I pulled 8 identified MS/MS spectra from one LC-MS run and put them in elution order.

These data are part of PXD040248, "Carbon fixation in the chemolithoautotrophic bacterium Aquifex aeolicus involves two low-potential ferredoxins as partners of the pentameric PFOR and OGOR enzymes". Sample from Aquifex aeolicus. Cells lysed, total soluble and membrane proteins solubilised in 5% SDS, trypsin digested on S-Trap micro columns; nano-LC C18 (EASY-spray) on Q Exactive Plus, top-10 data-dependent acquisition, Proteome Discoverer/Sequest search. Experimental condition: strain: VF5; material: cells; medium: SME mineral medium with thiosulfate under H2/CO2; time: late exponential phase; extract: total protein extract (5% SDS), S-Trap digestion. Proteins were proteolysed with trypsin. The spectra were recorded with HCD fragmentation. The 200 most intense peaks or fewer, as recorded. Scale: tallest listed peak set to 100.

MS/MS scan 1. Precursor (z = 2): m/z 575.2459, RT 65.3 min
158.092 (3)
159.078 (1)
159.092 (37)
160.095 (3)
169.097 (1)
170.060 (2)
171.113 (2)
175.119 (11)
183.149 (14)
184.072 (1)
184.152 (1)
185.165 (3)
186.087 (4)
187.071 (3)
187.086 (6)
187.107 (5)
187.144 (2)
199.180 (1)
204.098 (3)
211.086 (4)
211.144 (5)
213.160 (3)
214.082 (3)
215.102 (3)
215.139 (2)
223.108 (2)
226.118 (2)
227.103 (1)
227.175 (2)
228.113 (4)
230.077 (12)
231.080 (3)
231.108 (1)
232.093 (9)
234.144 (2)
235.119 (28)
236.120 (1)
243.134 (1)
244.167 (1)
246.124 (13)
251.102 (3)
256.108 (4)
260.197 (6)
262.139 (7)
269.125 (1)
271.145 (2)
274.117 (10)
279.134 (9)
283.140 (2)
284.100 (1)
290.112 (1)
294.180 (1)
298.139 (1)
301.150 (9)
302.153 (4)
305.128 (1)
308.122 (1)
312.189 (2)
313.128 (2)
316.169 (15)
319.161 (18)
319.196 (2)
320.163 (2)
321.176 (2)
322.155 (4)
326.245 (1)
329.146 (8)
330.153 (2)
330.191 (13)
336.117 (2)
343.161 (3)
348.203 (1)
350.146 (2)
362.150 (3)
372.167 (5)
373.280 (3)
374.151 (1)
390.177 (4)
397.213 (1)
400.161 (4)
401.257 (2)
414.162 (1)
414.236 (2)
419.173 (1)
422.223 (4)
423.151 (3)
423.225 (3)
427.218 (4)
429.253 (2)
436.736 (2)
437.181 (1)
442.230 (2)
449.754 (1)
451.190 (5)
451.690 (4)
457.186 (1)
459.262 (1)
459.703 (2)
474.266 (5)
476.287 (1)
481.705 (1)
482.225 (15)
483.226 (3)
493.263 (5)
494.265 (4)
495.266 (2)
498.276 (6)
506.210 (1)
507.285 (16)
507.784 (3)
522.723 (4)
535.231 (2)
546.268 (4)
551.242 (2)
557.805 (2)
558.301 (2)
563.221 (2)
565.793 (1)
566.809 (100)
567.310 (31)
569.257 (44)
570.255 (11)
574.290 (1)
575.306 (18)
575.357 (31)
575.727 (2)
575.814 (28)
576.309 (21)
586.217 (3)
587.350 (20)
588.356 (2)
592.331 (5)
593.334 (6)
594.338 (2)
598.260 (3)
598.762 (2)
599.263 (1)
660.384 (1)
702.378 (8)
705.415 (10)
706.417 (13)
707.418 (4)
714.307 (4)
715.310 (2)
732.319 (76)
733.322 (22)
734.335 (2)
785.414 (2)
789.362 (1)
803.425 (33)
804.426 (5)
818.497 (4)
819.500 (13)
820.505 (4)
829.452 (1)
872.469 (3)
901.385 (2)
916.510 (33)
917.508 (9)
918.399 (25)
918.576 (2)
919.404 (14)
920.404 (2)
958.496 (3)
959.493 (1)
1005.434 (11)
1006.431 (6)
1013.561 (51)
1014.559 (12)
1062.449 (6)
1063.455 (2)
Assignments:
- 262.14: y2
- 319.16: y3
- 482.23: y4
- 569.26: y5
- 732.32: y6
- 918.40: y7
- 459.70: y7 2+
- 1005.43: y8
- 1062.45: y9
- 232.09: b3
- 301.15: y3-H2O
- 551.24: y5-H2O
- 714.31: y6-H2O
- 451.19: y7-NH3 2+
- 522.72: y9-H2O 2+
- 214.08: b3-H2O
- 400.16: b4-H2O
- 563.22: b5-H2O
- 204.10: a3
- 290.11: SYG-H2O internal
- 308.12: SYG internal
- 336.12: YGD internal
- 419.17: SWY-H2O internal
- 423.15: SYGD internal
- 437.18: SWY internal
- 159.09: imm W
- 160.10: imm W 13C
- 302.15: y3-H2O 13C
- 320.16: y3 13C
- 451.69: y7-NH3 2+ 13C
- 483.23: y4 13C
- 570.26: y5 13C
- 715.31: y6-H2O 13C
- 733.32: y6 13C
- 919.40: y7 13C
- 920.40: y7 13C2
- 1006.43: y8 13C
- 1063.46: y9 13C
Candidates, best first:
#1 SGSWYSYGDK: 99%
Molecular formula: C52H68N12O18; Calculated mass: 1148.4775 Da; Cleavages seen: 8 of 9; Measured neutral mass: 1148.477 Da
Probably mixed in: HPLTDIGLER [z=2] - y1 175.12, b2 235.12, b3 348.20, y4 474.27, y5 587.35, y6 702.38, y7 803.43, y8 916.51, y9 1013.56

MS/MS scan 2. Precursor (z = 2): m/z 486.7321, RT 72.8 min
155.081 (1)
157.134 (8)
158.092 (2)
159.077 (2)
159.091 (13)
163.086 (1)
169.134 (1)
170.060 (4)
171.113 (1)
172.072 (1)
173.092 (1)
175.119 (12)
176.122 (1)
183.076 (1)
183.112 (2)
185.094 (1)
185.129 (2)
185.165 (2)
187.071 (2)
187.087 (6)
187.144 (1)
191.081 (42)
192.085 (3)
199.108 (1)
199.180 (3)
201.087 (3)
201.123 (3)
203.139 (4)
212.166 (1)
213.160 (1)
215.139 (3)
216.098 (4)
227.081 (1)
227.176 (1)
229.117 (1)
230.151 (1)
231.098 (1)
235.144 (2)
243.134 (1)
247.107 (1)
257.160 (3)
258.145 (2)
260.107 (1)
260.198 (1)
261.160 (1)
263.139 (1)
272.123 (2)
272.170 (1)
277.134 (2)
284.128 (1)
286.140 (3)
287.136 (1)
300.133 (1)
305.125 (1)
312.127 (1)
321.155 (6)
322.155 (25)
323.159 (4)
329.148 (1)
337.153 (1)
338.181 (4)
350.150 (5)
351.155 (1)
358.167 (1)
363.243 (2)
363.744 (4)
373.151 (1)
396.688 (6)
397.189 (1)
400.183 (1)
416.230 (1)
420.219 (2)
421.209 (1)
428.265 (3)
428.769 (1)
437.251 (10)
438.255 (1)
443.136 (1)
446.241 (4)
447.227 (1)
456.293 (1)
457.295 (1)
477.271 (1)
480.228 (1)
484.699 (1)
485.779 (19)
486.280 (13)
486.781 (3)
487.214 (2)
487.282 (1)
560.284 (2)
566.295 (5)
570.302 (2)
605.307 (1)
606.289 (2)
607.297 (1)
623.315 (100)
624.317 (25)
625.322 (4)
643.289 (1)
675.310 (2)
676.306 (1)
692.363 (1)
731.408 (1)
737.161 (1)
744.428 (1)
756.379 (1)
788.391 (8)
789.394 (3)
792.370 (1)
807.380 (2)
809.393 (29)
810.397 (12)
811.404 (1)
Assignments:
- 175.12: y1
- 338.18: y2
- 437.25: y3
- 566.30: y4
- 623.32: y5
- 809.39: y6
- 350.15: b2
- 158.09: y1-NH3
- 321.16: y2-NH3
- 605.31: y5-H2O
- 606.29: y5-NH3
- 792.37: y6-NH3
- 396.69: y6-NH3 2+
- 322.16: a2
- 159.08: GE-CO internal
- 187.07: GE internal
- 201.12: EV-CO internal
- 229.12: EV internal
- 235.14: VY-CO internal
- 263.14: VY internal
- 286.14: GEV internal
- 373.15: WGE internal
- 159.09: imm W
- 176.12: y1 13C
- 323.16: a2 13C
- 351.16: b2 13C
- 397.19: y6-NH3 2+ 13C
- 438.26: y3 13C
- 607.30: y5-NH3 13C
- 624.32: y5 13C
- 625.32: y5 13C2
- 810.40: y6 13C
- 811.40: y6 13C2
Candidates, best first:
#1 YWGEVYR: 99%
Molecular formula: C47H61N11O12; Calculated mass: 971.4501 Da; Cleavages seen: 6 of 6; Measured neutral mass: 971.450 Da

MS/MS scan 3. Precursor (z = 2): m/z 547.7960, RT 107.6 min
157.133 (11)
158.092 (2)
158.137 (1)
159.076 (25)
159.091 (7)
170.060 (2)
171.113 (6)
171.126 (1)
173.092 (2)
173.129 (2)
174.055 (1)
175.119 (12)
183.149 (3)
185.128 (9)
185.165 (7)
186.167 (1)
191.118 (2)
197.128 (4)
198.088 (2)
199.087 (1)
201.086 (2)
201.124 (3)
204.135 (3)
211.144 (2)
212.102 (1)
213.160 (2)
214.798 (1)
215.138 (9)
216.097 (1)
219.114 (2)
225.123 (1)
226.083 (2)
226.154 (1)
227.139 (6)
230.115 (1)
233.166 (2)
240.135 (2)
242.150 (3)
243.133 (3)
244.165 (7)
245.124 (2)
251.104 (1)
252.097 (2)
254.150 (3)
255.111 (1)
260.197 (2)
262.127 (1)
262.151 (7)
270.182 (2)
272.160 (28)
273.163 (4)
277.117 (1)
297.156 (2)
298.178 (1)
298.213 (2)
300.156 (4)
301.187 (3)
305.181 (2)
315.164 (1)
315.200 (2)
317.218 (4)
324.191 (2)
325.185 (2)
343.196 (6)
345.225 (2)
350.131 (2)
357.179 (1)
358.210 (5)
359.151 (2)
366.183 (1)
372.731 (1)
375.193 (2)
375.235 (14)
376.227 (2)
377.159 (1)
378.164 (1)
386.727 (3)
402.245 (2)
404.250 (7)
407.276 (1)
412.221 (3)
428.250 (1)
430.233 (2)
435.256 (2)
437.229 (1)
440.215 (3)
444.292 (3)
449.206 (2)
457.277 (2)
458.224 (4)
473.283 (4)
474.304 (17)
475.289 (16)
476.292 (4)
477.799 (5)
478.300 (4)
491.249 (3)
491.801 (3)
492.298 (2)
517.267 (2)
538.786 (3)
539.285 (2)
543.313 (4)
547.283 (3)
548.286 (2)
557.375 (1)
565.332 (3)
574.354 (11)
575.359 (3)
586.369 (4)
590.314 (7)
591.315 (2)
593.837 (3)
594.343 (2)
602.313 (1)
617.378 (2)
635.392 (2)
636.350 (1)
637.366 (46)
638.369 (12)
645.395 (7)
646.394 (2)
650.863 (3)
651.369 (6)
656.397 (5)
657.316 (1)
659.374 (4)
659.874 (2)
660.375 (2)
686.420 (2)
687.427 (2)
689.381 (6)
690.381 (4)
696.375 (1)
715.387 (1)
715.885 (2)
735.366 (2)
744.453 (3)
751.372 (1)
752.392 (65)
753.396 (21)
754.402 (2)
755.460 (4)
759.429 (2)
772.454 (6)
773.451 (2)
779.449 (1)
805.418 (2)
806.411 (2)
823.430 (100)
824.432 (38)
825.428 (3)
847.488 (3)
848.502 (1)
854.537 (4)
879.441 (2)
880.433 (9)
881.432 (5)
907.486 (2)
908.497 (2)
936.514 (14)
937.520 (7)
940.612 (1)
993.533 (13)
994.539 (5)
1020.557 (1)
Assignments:
- 175.12: y1
- 262.15: y2
- 375.24: y3
- 474.30: y4
- 637.37: y5
- 752.39: y6
- 823.43: y7
- 412.22: y7 2+
- 936.51: y8
- 993.53: y9
- 159.08: b2
- 272.16: b3
- 343.20: b4
- 458.22: b5
- 158.09: y1-NH3
- 245.12: y2-NH3
- 358.21: y3-NH3
- 457.28: y4-NH3
- 735.37: y6-NH3
- 805.42: y7-H2O
- 806.41: y7-NH3
- 254.15: b3-H2O
- 325.19: b4-H2O
- 440.22: b5-H2O
- 244.17: a3
- 315.20: a4
- 538.79: precursor-H2O 2+
- 157.13: LA-CO internal
- 171.11: GL internal
- 173.13: LS-CO internal
- 185.13: LA internal
- 185.17: VL-CO internal
- 201.12: LS internal
- 213.16: VL internal
- 242.15: GLA internal
- 300.16: LAD internal
- 350.13: ADY internal
- 357.18: GLAD internal
- 378.16: DYV internal
- 449.21: ADYV internal
- 491.25: DYVL internal
- 158.14: LA-CO internal 13C
- 186.17: VL-CO internal 13C
- 273.16: b3 13C
- 539.29: precursor-H2O 2+ 13C
- 638.37: y5 13C
- 753.40: y6 13C
- 754.40: y6 13C2
- 824.43: y7 13C
- 825.43: y7 13C2
- 937.52: y8 13C
- 994.54: y9 13C
Candidates, best first:
#1 TGLADYVLSR: 99%
Molecular formula: C48H79N13O16; Calculated mass: 1093.5768 Da; Cleavages seen: 9 of 9; Measured neutral mass: 1093.577 Da

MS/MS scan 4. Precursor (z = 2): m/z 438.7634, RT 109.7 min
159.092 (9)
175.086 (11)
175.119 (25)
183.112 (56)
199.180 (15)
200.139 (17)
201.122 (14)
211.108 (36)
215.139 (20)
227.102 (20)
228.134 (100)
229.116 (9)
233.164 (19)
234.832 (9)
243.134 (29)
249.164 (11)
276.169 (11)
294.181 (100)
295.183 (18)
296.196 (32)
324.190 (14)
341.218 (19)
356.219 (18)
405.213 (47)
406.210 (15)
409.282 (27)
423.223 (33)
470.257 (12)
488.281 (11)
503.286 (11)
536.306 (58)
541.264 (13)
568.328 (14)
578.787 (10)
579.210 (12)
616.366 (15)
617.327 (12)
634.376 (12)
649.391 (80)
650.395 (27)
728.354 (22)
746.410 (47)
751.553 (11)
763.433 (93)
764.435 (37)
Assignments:
- 294.18: y2
- 423.22: y3
- 536.31: y4
- 649.39: y5
- 763.43: y6
- 228.13: b2
- 341.22: b3
- 276.17: y2-H2O
- 405.21: y3-H2O
- 746.41: y6-NH3
- 211.11: b2-NH3
- 324.19: b3-NH3
- 200.14: a2
- 215.14: LE-CO internal
- 243.13: LE internal
- 356.22: LLE internal
- 470.26: NLLE internal
- 503.29: LLEF internal
- 295.18: y2 13C
- 650.40: y5 13C
- 764.44: y6 13C
Candidates, best first:
#1 LNLLEFK: 99%
Molecular formula: C42H69N9O11; Calculated mass: 875.5117 Da; Cleavages seen: 5 of 6; Measured neutral mass: 875.512 Da

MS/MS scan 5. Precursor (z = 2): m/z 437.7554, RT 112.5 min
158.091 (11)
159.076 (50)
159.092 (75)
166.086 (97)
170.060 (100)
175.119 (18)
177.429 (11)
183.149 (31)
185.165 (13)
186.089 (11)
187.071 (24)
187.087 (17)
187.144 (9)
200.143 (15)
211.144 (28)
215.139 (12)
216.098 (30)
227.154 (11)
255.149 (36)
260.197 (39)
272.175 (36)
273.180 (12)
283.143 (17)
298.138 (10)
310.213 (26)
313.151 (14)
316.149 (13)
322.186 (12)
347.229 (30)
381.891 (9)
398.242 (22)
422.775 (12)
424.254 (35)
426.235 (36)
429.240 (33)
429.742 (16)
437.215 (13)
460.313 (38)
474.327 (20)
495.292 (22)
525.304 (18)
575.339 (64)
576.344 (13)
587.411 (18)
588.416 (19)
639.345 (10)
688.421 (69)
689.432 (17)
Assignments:
- 260.20: y2
- 347.23: y3
- 460.31: y4
- 575.34: y5
- 688.42: y6
- 272.18: a2
- 429.24: precursor-NH3 2+
- 298.14: DIS-H2O internal
- 316.15: DIS internal
- 159.09: imm W
- 273.18: a2 13C
- 429.74: precursor-NH3 2+ 13C
- 576.34: y5 13C
Candidates, best first:
#1 WLDISLK: 99%
Molecular formula: C42H67N9O11; Calculated mass: 873.4960 Da; Cleavages seen: 5 of 6; Measured neutral mass: 873.496 Da

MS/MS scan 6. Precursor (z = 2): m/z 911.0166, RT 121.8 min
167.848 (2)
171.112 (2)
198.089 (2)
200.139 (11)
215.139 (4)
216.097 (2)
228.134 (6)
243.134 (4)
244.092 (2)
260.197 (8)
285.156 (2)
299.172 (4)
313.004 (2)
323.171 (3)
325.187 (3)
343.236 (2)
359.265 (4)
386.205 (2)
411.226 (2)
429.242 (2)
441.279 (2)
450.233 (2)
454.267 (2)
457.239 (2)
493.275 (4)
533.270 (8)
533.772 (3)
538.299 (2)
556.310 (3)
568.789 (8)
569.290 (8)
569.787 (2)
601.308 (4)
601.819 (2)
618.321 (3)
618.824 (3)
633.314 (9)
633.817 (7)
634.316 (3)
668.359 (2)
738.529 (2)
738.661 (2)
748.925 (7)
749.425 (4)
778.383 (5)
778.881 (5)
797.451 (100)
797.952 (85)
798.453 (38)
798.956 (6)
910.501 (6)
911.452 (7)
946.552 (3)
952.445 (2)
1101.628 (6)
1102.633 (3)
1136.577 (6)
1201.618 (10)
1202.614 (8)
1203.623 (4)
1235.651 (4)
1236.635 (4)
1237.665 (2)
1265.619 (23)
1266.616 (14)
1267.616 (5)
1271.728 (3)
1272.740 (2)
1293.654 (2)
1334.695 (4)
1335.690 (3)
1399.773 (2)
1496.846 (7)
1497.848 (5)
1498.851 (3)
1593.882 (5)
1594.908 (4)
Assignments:
- 260.20: y2
- 359.27: y3
- 1101.63: y12
- 1271.73: y14
- 1496.85: y17
- 748.93: y17 2+
- 1593.88: y18
- 797.45: y18 2+
- 228.13: b2
- 325.19: b3
- 533.27: b6-NH3
- 200.14: a2
- 171.11: GL internal
- 285.16: GLGG internal
- 299.17: NLA internal
- 323.17: PPGA internal
- 386.21: SNLA internal
- 493.28: PPGAGL internal
- 749.43: y17 2+ 13C
- 797.95: y18 2+ 13C
- 798.45: y18 2+ 13C2
- 798.96: y18 2+ 13C3
- 1102.63: y12 13C
- 1272.74: y14 13C
- 1497.85: y17 13C
- 1498.85: y17 13C2
Candidates, best first:
#1 NIPPGAGLGGGSSNLAVVLK: 90%
Molecular formula: C80H137N23O25; Calculated mass: 1820.0156 Da; Cleavages seen: 6 of 19; Measured neutral mass: 1820.019 Da

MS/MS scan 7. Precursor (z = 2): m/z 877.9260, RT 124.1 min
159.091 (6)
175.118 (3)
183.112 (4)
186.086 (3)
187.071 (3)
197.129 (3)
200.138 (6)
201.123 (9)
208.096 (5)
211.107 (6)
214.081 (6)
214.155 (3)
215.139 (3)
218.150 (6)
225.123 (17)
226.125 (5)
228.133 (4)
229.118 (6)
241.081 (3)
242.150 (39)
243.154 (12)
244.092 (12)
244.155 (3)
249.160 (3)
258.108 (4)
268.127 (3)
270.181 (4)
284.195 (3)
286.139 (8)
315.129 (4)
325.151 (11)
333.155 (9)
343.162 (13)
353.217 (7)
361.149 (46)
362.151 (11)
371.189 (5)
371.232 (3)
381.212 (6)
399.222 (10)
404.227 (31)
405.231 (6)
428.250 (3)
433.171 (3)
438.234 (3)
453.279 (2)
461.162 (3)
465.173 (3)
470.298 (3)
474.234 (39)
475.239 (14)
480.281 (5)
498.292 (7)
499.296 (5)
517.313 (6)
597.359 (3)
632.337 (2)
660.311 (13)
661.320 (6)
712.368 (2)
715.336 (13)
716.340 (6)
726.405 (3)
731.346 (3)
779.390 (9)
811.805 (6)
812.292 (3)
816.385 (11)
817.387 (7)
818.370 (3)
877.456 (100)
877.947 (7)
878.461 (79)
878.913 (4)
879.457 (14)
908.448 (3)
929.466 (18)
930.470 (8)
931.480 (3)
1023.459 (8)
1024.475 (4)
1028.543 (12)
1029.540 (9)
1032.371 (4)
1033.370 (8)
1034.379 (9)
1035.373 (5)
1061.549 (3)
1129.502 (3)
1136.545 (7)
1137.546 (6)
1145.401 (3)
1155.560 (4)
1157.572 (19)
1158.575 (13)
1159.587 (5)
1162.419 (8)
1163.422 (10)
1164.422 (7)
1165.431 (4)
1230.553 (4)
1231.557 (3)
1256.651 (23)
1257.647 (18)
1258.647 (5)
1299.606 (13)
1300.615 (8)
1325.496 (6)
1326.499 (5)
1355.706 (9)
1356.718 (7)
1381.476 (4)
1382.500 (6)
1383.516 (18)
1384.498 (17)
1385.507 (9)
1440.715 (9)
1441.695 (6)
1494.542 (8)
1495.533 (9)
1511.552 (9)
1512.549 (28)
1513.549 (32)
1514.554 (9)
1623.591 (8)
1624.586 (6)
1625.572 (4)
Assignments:
- 218.15: y2
- 779.39: y7
- 1023.46: y9
- 1136.55: y10
- 1299.61: y11
- 229.12: b2
- 343.16: b3
- 200.14: y2-H2O
- 211.11: b2-H2O
- 325.15: b3-H2O
- 438.23: b4-H2O
- 201.12: a2
- 1137.55: y10 13C
- 1300.62: y11 13C
Candidates, best first:
#1 EVNIYLDEPDFTTAK: 90%
Molecular formula: C79H119N17O28; Calculated mass: 1753.8410 Da; Cleavages seen: 7 of 14; Measured neutral mass: 1753.837 Da

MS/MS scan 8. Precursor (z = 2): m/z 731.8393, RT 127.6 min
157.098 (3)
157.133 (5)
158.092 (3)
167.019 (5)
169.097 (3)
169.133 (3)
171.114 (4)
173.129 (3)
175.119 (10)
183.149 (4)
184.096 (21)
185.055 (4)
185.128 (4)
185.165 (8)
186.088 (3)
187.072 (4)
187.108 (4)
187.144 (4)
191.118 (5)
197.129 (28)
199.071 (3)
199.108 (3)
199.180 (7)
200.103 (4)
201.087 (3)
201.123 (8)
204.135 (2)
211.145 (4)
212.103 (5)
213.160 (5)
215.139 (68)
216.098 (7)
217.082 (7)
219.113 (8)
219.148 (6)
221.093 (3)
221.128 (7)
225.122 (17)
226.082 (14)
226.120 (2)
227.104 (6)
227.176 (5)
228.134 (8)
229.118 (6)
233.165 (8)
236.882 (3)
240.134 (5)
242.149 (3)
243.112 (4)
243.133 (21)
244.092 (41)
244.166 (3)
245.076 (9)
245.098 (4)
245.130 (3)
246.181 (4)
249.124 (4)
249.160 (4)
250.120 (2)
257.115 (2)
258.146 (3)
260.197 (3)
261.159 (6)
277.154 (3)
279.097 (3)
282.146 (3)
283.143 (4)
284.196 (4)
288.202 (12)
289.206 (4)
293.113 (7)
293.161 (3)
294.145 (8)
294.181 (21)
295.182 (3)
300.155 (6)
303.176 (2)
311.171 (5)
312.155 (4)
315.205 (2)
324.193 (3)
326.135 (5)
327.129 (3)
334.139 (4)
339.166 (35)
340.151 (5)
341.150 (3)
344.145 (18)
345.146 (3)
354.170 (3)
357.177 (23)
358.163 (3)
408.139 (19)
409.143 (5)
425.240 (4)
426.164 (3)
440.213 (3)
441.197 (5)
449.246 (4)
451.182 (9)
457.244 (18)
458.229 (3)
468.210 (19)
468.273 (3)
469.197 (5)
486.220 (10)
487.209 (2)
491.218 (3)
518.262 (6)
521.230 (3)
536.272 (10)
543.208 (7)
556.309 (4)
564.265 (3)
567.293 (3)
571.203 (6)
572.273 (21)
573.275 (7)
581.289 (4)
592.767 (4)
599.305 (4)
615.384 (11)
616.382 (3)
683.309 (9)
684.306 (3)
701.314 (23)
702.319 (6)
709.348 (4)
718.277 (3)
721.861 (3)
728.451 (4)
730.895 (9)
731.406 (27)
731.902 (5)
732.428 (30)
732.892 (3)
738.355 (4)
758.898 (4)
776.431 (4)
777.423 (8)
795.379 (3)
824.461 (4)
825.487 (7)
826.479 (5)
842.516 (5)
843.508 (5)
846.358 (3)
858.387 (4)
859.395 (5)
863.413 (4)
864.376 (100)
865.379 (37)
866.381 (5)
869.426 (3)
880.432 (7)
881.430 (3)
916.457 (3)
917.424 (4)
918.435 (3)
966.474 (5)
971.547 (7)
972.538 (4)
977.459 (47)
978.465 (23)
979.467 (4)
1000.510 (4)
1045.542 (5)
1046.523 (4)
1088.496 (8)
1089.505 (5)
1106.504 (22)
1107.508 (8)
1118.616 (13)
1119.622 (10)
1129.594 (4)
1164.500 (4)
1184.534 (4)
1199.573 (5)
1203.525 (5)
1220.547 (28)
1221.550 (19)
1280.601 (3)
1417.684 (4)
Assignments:
- 294.18: y2
- 457.24: y3
- 572.27: y4
- 701.31: y5
- 864.38: y6
- 977.46: y7
- 1106.50: y8
- 1220.55: y9
- 243.13: b2
- 357.18: b3
- 486.22: b4
- 599.31: b5
- 277.15: y2-NH3
- 440.21: y3-NH3
- 683.31: y5-H2O
- 1088.50: y8-H2O
- 1203.53: y9-NH3
- 225.12: b2-H2O
- 339.17: b3-H2O
- 340.15: b3-NH3
- 468.21: b4-H2O
- 469.20: b4-NH3
- 581.29: b5-H2O
- 215.14: a2
- 216.10: NE-CO internal
- 217.08: ED-CO internal
- 226.08: NE-H2O internal
- 228.13: LN internal
- 244.09: NE internal
- 245.08: ED internal
- 279.10: DY internal
- 293.11: YE internal
- 408.14: YED internal
- 426.16: DYF internal
- 571.20: YEDY internal
- 245.10: NE internal 13C
- 295.18: y2 13C
- 409.14: YED internal 13C
- 573.28: y4 13C
- 684.31: y5-H2O 13C
- 702.32: y5 13C
- 865.38: y6 13C
- 866.38: y6 13C2
- 978.47: y7 13C
- 979.47: y7 13C2
- 1089.51: y8-H2O 13C
- 1107.51: y8 13C
- 1221.55: y9 13C
Candidates, best first:
#1 ELNEIYEDYFK: 99%
Molecular formula: C68H95N13O23; Calculated mass: 1461.6664 Da; Cleavages seen: 8 of 10; Measured neutral mass: 1461.664 Da